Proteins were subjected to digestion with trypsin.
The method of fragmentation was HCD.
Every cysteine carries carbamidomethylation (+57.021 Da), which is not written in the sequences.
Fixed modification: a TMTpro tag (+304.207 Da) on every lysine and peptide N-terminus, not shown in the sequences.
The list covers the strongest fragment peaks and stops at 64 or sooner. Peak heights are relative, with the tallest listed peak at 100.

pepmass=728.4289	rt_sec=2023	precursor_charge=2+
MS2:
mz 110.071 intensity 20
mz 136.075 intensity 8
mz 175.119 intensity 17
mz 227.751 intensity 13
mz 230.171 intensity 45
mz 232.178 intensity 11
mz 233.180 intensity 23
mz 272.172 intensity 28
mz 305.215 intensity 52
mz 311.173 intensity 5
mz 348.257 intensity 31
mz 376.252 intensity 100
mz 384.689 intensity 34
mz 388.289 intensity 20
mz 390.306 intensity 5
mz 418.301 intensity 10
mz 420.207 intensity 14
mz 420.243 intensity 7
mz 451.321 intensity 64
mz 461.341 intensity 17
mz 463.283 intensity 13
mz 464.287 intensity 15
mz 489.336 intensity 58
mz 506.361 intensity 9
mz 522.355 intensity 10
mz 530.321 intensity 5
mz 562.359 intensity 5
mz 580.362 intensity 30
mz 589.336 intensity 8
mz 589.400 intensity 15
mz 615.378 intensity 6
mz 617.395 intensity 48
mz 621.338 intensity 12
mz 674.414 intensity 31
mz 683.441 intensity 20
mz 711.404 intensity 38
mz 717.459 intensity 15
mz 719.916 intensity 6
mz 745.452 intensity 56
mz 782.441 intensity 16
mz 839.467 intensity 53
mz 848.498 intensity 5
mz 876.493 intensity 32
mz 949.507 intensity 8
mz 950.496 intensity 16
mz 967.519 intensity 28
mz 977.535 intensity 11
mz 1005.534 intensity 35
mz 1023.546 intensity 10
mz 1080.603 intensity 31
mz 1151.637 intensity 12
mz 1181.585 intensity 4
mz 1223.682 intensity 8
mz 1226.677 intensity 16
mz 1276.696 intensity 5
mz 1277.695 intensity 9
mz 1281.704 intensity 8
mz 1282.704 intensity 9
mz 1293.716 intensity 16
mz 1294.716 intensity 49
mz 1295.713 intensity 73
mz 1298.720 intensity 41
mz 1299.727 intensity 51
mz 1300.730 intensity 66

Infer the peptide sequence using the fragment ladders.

Converting the precursor at m/z 728.4289 (2+) to neutral mass gives 1454.843 Da.

y ions read from the C-terminal end; the starting point is water plus a proton (19.018):
y1 451.321: +432.303 = K(+304.21)
y2 580.362: +129.041 = E
y3 711.404: +131.042 = M
y4 782.441: +71.037 = A
y5 839.467: +57.026 = G
y6 967.519: +128.052 = Q
y7 1080.603: +113.084 = L/I
Last y ion to whole peptide (MH+): 375.25 = A with the terminal +304.21

b series from the N-terminal end, starting value H+ (1.007):
b1 376.252: +375.245 = A with the terminal +304.21
b2 489.336: +113.084 = L/I
b3 617.395: +128.059 = Q
b4 674.414: +57.019 = G
b5 745.452: +71.038 = A
b6 876.493: +131.041 = M
b7 1005.534: +129.041 = E
(MH+ - H2O) less the final b ion: 432.31 = K(+304.21)

ALQGAMEK is the matched peptide, and its calculated mass is 1454.841 Da. These steps cannot tell L from I.

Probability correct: 99%
Annotated peaks: 451.32 (y1), 580.36 (y2), 711.40 (y3), 782.44 (y4), 839.47 (y5), 967.52 (y6), 1080.60 (y7), 376.25 (b1), 489.34 (b2), 617.40 (b3), 674.41 (b4), 745.45 (b5), 876.49 (b6), 1005.53 (b7), 949.51 (y6-H2O), 950.50 (y6-NH3), 348.26 (a1), 461.34 (a2), 589.40 (a3), 717.46 (a5), 848.50 (a6), 977.54 (a7), 719.92 (precursor-NH3++), 305.22 (intact tag)